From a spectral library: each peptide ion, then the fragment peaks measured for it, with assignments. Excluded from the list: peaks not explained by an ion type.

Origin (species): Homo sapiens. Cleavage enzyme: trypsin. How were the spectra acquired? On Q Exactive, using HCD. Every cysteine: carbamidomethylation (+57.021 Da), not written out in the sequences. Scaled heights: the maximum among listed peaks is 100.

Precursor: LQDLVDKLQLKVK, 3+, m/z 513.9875
[
(129.1022,100) (y1-H2O)
(130.0862,19) (y1-NH3)
(147.1126,39) (y1)
(201.1233,55) (internal-DL-CO)
(214.1548,8) (a2)
(225.1232,29) (b2-NH3)
(228.1707,7) (y2-H2O)
(229.1182,53) (internal-DL)
(242.1497,55) (b2)
(242.1863,10) (internal-KL)
(244.0928,20) (internal-QD)
(244.1291,18) (internal-DK)
(246.1811,39) (y2)
(328.1861,10) (internal-DLV)
(340.1498,10) (b3-NH3)
(357.1765,35) (b3)
(374.2759,16) (y3)
(428.8024,18) (y7^2)
(486.3154,29) (y8^2)
(487.3591,22) (y4)
(535.8496,39) (y9^2)
(592.3912,34) (y10^2)
(615.4175,25) (y5)
(640.8969,9) (y11-H2O^2)
(641.3944,13) (y11-NH3^2)
(649.9047,91) (y11^2)
(697.4211,12) (b12^2)
(704.9291,14) (y12-H2O^2)
(705.4215,67) (y12-NH3^2)
(713.9343,23) (y12^2)
(728.5015,46) (y6)
(812.4508,11) (b7)
(856.5967,28) (y7)
(971.6232,67) (y8)
(1070.6913,22) (y9)
]
Probability correct: 0.99

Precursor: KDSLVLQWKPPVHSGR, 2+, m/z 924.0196
[
(175.1188,2) (y1)
(226.1187,1) (b2-H2O)
(232.1405,2) (y2)
(242.1494,1) (internal-LQ)
(244.1291,5) (b2)
(298.1394,1) (internal-DSL-H2O)
(300.1908,3) (internal-SLV)
(315.1812,2) (internal-WK)
(316.1498,2) (internal-DSL)
(319.1722,4) (y3)
(331.1608,1) (b3)
(341.2176,1) (internal-VLQ)
(415.2179,3) (internal-DSLV)
(416.2495,2) (a4)
(444.2451,3) (b4)
(456.2303,5) (y4)
(515.3181,6) (a5)
(525.3026,3) (b5-H2O)
(543.3130,10) (b5)
(628.4021,4) (a6)
(638.3888,2) (b6-H2O)
(652.3510,5) (y6)
(652.8640,2) (y11^2)
(656.3975,11) (b6)
(702.3969,3) (y12^2)
(731.3936,2) (y7-H2O)
(732.3782,4) (y7-NH3)
(749.4033,100) (y7)
(758.9380,2) (y13^2)
(766.4429,3) (b7-H2O)
(767.4289,3) (b7-NH3)
(784.4551,11) (b7)
(802.4552,10) (y14^2)
(859.9670,3) (y15^2)
(877.4984,25) (y8)
(915.0140,6) (p-H2O^2)
(915.5087,14) (p-NH3^2)
(942.5380,3) (a8)
(952.5234,2) (b8-H2O)
(953.5095,2) (b8-NH3)
(970.5336,15) (b8)
(1063.5773,27) (y9)
(1081.6031,2) (b9-NH3)
(1098.6285,21) (b9)
(1173.6276,1) (y10-H2O)
(1174.6118,4) (y10-NH3)
(1191.6357,22) (y10)
(1195.6840,2) (b10)
(1287.6987,2) (y11-NH3)
(1304.7209,25) (y11)
(1391.8009,2) (b12)
(1403.7950,5) (y12)
(1528.8644,2) (b13)
]
Probability correct: 0.99